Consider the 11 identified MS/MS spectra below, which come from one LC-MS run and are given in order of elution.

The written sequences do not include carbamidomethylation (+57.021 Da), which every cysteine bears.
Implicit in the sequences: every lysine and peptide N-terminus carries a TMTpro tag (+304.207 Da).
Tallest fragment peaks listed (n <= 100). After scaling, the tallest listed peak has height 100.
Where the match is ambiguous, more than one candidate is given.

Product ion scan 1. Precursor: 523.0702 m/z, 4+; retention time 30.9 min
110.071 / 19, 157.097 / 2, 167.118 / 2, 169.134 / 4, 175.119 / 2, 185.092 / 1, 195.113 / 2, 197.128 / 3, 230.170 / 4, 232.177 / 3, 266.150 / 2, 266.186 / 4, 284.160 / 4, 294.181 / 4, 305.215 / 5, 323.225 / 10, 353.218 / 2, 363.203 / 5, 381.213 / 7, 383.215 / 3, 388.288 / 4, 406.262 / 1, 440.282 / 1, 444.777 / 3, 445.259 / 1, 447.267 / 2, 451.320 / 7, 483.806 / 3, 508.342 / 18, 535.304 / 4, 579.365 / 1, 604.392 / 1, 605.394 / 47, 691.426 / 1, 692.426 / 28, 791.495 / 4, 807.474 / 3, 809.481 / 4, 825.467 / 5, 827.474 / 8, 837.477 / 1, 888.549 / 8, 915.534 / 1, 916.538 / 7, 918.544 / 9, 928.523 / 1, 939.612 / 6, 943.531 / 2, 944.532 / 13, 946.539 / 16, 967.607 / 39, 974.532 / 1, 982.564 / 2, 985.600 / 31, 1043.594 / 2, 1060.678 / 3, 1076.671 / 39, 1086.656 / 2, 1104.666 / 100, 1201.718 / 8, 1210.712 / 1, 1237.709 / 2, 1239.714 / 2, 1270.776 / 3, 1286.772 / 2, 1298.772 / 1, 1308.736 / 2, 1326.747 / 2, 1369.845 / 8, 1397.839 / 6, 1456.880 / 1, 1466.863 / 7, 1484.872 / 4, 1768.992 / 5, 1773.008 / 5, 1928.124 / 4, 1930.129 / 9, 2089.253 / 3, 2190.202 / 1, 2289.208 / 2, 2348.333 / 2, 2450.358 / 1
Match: TEKHPPVSPGK, probability 99%
Peaks accounted for:
y1 451.32
y2 508.34
y3 605.39
y4 692.43
y5 791.50
y6 888.55
y6²⁺ 444.78
y7 985.60
b1 406.26
b2 535.30
b3 967.61
b4 1104.67
b5 1201.72
b6 1298.77
b7 1397.84
b8 1484.87
b4-H2O 1086.66
b8-H2O 1466.86
a3 939.61
a4 1076.67
a6 1270.78
a7 1369.85
a8 1456.88
precursor 2089.25
internal SP-CO 157.10
internal PP-CO 167.12
internal PV-CO 169.13
internal SP 185.09
internal PP 195.11
internal PV 197.13
internal PVS-H2O 266.15
internal PVS 284.16
internal PPV 294.18
internal PPVS 381.21
immonium H 110.07
tag ion 305.22

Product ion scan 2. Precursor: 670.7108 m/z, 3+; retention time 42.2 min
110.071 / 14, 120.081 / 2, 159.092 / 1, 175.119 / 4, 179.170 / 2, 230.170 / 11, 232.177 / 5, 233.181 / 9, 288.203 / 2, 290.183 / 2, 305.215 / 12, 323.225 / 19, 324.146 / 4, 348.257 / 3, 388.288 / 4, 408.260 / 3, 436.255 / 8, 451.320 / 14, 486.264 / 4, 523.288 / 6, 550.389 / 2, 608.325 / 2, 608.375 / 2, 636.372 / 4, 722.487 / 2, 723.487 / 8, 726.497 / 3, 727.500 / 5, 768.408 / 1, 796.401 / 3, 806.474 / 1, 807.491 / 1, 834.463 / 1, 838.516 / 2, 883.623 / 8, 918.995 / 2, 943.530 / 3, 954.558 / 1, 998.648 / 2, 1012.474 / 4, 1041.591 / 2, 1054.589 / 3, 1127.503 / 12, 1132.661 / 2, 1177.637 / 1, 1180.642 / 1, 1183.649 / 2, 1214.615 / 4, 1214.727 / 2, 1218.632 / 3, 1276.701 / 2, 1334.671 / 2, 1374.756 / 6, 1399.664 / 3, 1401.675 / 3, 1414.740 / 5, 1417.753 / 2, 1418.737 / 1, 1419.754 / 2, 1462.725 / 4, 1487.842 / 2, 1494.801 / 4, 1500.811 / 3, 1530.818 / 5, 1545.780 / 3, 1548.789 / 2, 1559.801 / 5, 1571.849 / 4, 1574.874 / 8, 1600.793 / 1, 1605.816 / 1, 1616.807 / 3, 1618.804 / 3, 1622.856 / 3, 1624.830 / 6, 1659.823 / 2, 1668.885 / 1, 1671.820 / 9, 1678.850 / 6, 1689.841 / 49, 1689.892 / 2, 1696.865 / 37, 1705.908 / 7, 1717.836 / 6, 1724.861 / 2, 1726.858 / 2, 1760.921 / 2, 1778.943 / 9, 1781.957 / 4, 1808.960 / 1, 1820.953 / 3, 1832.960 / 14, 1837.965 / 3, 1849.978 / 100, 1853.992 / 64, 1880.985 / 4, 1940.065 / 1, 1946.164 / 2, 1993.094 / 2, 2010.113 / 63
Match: MSICSEDKK, probability 90%
Peaks accounted for:
y1 451.32
y2 883.62
y3 998.65
y5 1214.73
y6 1374.76
y7 1487.84
y8 1574.87
b1 436.26
b2 523.29
b3 636.37
b4 796.40
b6 1012.47
b7 1127.50
b8 1559.80
a1 408.26
a3 608.38
a4 768.41
precursor 2010.11
tag ion 305.22

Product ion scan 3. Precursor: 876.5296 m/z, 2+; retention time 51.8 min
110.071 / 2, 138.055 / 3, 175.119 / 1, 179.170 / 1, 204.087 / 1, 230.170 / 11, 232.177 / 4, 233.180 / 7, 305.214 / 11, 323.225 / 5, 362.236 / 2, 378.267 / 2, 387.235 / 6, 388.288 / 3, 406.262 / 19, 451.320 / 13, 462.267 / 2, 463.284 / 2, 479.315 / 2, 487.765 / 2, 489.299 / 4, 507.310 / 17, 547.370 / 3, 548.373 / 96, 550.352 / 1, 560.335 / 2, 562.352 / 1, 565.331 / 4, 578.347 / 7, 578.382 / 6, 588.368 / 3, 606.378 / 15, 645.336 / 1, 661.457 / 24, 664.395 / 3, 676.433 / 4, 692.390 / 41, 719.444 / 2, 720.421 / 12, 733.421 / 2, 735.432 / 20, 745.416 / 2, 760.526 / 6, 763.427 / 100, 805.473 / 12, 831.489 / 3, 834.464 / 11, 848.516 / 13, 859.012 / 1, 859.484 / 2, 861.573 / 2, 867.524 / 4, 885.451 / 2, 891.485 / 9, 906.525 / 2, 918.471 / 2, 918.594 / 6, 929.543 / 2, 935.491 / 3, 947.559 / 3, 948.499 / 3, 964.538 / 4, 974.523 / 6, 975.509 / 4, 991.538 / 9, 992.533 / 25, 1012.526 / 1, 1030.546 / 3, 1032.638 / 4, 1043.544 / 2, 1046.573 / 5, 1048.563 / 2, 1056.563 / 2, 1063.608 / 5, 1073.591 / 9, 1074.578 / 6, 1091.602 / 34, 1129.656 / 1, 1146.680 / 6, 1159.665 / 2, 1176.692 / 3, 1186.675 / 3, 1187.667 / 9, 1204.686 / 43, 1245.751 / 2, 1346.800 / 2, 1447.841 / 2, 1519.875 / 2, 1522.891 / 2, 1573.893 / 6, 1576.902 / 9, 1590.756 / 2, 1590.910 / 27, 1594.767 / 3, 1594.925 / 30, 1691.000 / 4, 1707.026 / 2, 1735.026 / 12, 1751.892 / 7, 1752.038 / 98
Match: TTVNNGTVLPK, probability 99%
Peaks accounted for:
y1 451.32
y2 548.37
y3 661.46
y4 760.53
y5 861.57
y6 918.59
y7 1032.64
y8 1146.68
y9 1245.75
y10 1346.80
b1 406.26
b2 507.31
b3 606.38
b4 720.42
b5 834.46
b6 891.49
b7 992.53
b8 1091.60
b9 1204.69
y8-NH3 1129.66
y8-NH3²⁺ 565.33
b2-H2O 489.30
b3-H2O 588.37
b7-H2O 974.52
b7-NH3 975.51
b8-H2O 1073.59
b8-NH3 1074.58
b9-H2O 1186.68
b9-NH3 1187.67
a1 378.27
a2 479.32
a3 578.38
a7 964.54
a8 1063.61
a9 1176.69
precursor-H2O²⁺ 867.52
tag ion 305.21

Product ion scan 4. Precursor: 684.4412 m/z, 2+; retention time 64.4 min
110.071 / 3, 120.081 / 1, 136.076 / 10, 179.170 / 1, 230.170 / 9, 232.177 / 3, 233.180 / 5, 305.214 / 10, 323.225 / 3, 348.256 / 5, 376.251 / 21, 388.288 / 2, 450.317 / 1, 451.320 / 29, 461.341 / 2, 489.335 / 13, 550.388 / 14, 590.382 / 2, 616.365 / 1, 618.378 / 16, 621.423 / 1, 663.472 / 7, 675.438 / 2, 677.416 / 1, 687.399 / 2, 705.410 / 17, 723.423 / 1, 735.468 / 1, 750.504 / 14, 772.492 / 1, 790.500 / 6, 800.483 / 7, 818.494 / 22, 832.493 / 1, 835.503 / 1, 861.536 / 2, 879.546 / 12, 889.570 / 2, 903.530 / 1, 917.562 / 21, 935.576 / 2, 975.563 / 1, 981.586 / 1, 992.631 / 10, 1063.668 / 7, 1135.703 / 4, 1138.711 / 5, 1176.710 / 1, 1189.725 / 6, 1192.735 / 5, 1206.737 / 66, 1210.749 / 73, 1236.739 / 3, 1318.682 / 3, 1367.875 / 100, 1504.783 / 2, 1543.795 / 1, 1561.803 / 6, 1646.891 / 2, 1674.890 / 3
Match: AIESLVK, probability 99%
Peaks accounted for:
y1 451.32
y2 550.39
y3 663.47
y4 750.50
y5 879.55
y6 992.63
b1 376.25
b2 489.34
b3 618.38
b4 705.41
b5 818.49
b6 917.56
y5-H2O 861.54
b4-H2O 687.40
b5-H2O 800.48
a1 348.26
a2 461.34
a3 590.38
a4 677.42
a5 790.50
a6 889.57
precursor-H2O²⁺ 675.44
precursor 1367.88
tag ion 305.21

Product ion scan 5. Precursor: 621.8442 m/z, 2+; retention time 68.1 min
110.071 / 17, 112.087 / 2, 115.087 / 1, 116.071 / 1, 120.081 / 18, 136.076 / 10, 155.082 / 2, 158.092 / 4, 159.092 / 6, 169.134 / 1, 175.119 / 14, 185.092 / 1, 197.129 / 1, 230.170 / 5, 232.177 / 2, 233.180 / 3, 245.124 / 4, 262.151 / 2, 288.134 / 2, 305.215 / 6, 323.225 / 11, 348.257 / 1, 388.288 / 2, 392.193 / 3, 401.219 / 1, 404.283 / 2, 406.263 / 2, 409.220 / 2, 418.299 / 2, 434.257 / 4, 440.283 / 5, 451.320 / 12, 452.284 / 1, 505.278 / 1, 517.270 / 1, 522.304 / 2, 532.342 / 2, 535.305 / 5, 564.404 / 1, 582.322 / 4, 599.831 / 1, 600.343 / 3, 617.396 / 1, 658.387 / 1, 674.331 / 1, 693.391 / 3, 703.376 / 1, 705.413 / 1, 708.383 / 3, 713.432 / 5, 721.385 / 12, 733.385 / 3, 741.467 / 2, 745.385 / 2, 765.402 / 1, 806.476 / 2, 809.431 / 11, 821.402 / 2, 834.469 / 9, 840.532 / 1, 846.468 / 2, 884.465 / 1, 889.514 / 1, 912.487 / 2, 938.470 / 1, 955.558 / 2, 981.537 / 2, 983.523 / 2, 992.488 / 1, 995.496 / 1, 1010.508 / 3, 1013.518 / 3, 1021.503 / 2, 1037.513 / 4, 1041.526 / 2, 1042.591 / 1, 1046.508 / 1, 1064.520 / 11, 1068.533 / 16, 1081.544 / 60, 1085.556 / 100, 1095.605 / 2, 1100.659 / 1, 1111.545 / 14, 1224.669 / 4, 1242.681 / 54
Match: ETWLFSR, probability 99%
Peaks accounted for:
y1 175.12
y2 262.15
y3 409.22
y4 522.30
y5 708.38
y6 809.43
b1 434.26
b2 535.31
b3 721.39
b4 834.47
b5 981.54
y1-NH3 158.09
y2-NH3 245.12
y3-NH3 392.19
y4-NH3 505.28
b3-H2O 703.38
a1 406.26
a3 693.39
a4 806.48
precursor 1242.68
internal TWL 401.22
immonium R-NH3 112.09
immonium F 120.08
immonium W 159.09
tag ion 305.22

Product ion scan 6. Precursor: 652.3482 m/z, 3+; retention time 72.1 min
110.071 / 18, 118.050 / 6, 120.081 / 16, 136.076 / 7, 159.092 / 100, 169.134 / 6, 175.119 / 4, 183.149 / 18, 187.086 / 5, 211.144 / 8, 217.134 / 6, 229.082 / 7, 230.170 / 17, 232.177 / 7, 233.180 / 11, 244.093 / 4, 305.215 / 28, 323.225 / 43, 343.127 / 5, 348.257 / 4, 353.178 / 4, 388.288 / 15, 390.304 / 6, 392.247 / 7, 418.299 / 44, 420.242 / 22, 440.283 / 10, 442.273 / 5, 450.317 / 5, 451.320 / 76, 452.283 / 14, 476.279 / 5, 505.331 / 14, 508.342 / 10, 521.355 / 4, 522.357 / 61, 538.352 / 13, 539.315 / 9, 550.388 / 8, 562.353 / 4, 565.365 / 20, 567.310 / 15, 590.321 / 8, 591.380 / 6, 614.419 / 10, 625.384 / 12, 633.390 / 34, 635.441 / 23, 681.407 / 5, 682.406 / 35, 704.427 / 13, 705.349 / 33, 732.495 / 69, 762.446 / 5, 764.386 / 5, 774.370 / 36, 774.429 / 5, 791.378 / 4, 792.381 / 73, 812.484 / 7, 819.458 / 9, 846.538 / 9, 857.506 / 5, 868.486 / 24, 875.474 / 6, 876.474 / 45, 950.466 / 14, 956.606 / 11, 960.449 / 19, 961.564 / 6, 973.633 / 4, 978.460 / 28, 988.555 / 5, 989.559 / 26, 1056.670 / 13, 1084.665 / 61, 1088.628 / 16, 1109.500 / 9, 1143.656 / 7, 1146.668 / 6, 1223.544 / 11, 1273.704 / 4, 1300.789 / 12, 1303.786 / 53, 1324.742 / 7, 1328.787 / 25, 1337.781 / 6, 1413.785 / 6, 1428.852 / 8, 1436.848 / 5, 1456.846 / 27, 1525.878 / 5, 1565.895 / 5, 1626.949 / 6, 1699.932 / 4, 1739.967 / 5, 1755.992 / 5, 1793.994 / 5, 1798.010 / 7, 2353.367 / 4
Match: GNNDSWMNPLAK, probability 99%
Peaks accounted for:
y1 451.32
y2 522.36
y3 635.44
y4 732.50
y5 846.54
b2 476.28
b3 590.32
b4 705.35
b5 792.38
b6 978.46
b7 1109.50
b8 1223.54
y2-NH3 505.33
b5-H2O 774.37
b6-H2O 960.45
a5 764.39
a6 950.47
immonium W 159.09
tag ion 305.22

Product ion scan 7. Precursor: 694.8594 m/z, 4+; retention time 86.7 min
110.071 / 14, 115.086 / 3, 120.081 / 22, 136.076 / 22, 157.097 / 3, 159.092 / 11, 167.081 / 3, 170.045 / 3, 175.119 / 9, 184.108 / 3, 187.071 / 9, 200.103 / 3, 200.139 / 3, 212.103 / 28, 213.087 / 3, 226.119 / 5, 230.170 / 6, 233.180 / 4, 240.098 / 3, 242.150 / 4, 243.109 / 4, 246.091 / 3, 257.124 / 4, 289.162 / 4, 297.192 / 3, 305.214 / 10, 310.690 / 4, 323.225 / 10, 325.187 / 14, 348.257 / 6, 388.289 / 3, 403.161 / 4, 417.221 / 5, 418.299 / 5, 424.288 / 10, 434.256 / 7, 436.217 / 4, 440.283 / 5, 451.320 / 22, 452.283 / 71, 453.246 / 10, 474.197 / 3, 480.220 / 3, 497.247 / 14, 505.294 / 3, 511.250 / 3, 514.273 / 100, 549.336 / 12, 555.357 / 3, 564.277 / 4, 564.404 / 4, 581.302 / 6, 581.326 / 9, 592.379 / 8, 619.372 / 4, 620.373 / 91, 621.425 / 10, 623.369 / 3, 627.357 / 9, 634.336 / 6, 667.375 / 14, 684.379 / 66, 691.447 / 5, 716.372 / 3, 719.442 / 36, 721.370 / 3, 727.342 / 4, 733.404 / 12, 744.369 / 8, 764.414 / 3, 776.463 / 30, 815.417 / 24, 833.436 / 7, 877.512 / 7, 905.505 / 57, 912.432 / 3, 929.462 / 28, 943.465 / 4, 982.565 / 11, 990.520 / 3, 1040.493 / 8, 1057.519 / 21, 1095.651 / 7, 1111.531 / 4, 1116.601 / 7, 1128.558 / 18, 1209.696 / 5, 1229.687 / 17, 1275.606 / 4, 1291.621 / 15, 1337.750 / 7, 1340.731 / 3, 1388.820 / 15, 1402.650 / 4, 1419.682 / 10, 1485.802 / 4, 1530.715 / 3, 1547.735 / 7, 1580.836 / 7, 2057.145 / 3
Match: FPAVGEPNIQQYAQNMGLPQNR, probability 99%
Peaks accounted for:
y1 175.12
y2 289.16
y3 417.22
y4 514.27
y5 627.36
y6 684.38
y7 815.42
y8 929.46
y9 1057.52
y10 1128.56
y11 1291.62
y12 1419.68
y13 1547.74
b1 452.28
b2 549.34
b3 620.37
b4 719.44
b5 776.46
b6 905.51
b8 1116.60
b9 1229.69
b11 1485.80
y4-NH3 497.25
y8-NH3 912.43
y9-NH3 1040.49
y10-NH3 1111.53
y12-NH3 1402.65
y13-NH3 1530.72
a1 424.29
a3 592.38
a4 691.45
a6 877.51
internal VG 157.10
internal PN-CO 184.11
internal GE 187.07
internal AQ 200.10
internal PN 212.10
internal PQ 226.12
internal IQ 242.15
internal QN 243.11
internal NM 246.09
internal QQ 257.12
internal PNI 325.19
internal PNIQ 453.25
internal PNIQQ 581.30
internal PNIQQY 744.37
immonium F 120.08
immonium Y 136.08
tag ion 305.21

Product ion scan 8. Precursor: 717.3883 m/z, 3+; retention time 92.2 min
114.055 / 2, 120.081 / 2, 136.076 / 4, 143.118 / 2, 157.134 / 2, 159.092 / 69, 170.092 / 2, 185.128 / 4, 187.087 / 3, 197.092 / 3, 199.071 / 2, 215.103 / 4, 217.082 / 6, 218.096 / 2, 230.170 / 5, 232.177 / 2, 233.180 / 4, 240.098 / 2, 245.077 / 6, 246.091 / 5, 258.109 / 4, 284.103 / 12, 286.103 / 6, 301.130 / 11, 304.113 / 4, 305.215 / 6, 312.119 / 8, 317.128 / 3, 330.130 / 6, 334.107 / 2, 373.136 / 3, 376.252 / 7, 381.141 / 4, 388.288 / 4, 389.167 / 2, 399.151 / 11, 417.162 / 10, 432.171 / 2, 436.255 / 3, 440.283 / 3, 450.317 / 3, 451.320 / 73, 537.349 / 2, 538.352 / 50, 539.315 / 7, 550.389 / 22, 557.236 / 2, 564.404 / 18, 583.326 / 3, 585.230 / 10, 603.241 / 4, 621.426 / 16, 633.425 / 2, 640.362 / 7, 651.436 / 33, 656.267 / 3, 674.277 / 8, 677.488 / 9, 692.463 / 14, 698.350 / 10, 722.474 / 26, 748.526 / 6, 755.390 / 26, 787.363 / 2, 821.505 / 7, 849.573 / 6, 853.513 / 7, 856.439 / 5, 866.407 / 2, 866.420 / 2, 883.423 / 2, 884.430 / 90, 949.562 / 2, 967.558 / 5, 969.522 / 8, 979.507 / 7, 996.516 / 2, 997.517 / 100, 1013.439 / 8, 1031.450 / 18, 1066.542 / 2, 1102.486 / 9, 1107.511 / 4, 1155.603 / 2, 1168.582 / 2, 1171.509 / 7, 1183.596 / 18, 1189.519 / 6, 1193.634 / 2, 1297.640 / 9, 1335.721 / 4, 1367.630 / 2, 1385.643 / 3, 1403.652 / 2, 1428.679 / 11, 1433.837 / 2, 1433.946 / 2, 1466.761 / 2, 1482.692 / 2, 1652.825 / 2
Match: AYTDELWNMALSK, probability 99%
Peaks accounted for:
y1 451.32
y2 538.35
y3 651.44
y4 722.47
y5 853.51
y6 967.56
b1 376.25
b2 539.32
b3 640.36
b4 755.39
b5 884.43
b6 997.52
b7 1183.60
b8 1297.64
b9 1428.68
y3-H2O 633.43
b5-H2O 866.42
b6-H2O 979.51
b10-NH3 1482.69
a5 856.44
a6 969.52
a7 1155.60
internal AL-CO 157.13
internal AL 185.13
internal TD-H2O 199.07
internal TD 217.08
internal NM-CO 218.10
internal DE 245.08
internal NM 246.09
internal WN 301.13
internal NMA 317.13
internal WNM 432.17
immonium Y 136.08
immonium W 159.09
tag ion 305.22

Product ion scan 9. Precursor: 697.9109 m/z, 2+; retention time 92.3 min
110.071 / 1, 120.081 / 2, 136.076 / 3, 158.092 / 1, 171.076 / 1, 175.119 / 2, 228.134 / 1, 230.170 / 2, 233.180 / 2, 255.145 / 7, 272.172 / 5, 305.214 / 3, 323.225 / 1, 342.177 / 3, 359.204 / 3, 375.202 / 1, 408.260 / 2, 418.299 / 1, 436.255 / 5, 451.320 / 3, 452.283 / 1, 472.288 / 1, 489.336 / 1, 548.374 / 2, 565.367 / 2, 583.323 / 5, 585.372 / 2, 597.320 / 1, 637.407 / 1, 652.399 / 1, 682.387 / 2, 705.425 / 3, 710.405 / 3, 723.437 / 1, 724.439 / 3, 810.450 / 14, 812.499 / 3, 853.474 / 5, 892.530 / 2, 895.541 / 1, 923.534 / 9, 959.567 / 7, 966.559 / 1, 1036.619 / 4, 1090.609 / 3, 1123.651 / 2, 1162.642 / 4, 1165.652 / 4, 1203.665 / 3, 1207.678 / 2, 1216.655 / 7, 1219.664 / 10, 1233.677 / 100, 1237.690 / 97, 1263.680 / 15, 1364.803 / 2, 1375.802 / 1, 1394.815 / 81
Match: MFLNLLSPR, probability 99%
Peaks accounted for:
y1 175.12
y2 272.17
y3 359.20
y4 472.29
y5 585.37
y7 812.50
y8 959.57
b1 436.26
b2 583.32
b4 810.45
b5 923.53
b6 1036.62
b7 1123.65
y1-NH3 158.09
y2-NH3 255.15
y3-NH3 342.18
y4-NH3²⁺ 228.13
y6-NH3 682.39
a1 408.26
a5 895.54
precursor 1394.82
immonium F 120.08
tag ion 305.21

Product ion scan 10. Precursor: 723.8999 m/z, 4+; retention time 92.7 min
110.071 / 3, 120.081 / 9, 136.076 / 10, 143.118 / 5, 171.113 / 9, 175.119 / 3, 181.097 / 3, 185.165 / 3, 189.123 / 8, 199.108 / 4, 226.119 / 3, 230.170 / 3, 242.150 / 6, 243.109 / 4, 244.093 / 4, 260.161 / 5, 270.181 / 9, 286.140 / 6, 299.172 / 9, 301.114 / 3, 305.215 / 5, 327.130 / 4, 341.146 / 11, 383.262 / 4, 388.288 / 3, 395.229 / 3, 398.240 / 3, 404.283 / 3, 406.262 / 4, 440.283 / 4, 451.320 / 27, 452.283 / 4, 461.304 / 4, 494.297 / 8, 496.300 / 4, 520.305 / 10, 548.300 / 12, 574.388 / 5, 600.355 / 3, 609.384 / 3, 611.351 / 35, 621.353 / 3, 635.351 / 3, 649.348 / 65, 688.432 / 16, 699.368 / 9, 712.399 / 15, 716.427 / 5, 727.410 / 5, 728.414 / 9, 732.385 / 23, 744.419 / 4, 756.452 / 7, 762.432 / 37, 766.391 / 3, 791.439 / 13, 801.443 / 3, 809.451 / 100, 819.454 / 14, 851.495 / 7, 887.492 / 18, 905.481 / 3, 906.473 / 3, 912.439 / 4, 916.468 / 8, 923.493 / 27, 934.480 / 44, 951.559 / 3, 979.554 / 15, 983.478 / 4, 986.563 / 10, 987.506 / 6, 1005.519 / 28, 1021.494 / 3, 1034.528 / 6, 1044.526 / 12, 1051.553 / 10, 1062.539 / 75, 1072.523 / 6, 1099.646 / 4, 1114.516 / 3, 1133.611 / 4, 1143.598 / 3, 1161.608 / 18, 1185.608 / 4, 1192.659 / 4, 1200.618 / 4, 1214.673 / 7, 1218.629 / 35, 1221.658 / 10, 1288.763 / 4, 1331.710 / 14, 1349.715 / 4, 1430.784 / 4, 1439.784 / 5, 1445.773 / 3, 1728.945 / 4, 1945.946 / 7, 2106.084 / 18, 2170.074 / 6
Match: TNELGDAGVGLVLQGLQNPTCK, probability 99%
Peaks accounted for:
y1 451.32
y2 611.35
y3 712.40
y4 809.45
y5 923.49
y6 1051.55
y8 1221.66
y9 1349.72
b1 406.26
b2 520.31
b3 649.35
b4 762.43
b5 819.45
b6 934.48
b7 1005.52
b8 1062.54
b9 1161.61
b10 1218.63
b11 1331.71
b12 1430.78
b15 1728.95
y4-H2O 791.44
y5-H2O 905.48
y5-NH3 906.47
y6-NH3 1034.53
y10-NH3 1445.77
b4-H2O 744.42
b5-H2O 801.44
b6-H2O 916.47
b7-H2O 987.51
b8-H2O 1044.53
b9-H2O 1143.60
b10-H2O 1200.62
a3 621.35
a9 1133.61
internal LG-CO 143.12
internal LG 171.11
internal PT-H2O 181.10
internal PT 199.11
internal LQ 242.15
internal QN 243.11
internal NE 244.09
internal VGL 270.18
internal LGD 286.14
internal LQG 299.17
internal GDAG 301.11
internal VLQG 398.24
tag ion 305.22

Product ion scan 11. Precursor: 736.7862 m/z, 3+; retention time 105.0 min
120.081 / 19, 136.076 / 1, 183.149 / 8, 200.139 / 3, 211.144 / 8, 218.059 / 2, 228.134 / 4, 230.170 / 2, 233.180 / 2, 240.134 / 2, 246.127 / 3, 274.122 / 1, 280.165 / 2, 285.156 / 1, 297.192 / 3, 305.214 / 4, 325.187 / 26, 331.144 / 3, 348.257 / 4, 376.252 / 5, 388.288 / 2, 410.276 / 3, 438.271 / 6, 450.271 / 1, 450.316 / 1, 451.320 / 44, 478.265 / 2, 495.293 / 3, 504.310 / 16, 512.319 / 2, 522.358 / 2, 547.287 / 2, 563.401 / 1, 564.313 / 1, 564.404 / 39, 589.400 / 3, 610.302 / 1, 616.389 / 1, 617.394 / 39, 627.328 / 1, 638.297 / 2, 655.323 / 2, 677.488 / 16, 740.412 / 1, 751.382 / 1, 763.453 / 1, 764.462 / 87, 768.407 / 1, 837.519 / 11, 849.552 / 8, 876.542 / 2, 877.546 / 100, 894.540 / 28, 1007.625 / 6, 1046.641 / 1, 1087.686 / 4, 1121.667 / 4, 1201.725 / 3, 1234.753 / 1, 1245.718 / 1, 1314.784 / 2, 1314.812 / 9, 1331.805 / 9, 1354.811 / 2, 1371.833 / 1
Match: AQLFIPLNLGCLLK, probability 99%
Peaks accounted for:
y1 451.32
y2 564.40
y3 677.49
y4 837.52
y5 894.54
y6 1007.63
y7 1121.67
y8 1234.75
y9 1331.81
b1 376.25
b2 504.31
b3 617.39
b4 764.46
b5 877.55
b7 1087.69
b8 1201.73
b9 1314.81
b10 1371.83
y9-NH3 1314.78
b10-NH3 1354.81
a1 348.26
a3 589.40
a5 849.55
internal IP-CO 183.15
internal LN-CO 200.14
internal IP 211.14
internal GC 218.06
internal LN 228.13
internal CL-CO 246.13
internal CL 274.12
internal NLG 285.16
internal PLN 325.19
internal LGC 331.14
internal IPLN 438.27
internal PLNLG 495.29
internal PLNLGC 655.32
immonium F 120.08
tag ion 305.21

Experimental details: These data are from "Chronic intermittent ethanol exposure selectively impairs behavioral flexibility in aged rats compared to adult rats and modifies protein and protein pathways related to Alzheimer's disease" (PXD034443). Sampled organism(s): Rattus norvegicus. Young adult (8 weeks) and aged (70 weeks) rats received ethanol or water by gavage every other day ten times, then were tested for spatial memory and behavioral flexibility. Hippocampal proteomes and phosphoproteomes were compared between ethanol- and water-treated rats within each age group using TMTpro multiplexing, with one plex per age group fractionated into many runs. Recorded for this sample: material: hippocampus; time: aged (70 weeks old at start); tmt mix: ethanol gavage and water gavage rats; fraction: 9. Protease: trypsin. The instrument was Q Exactive HF.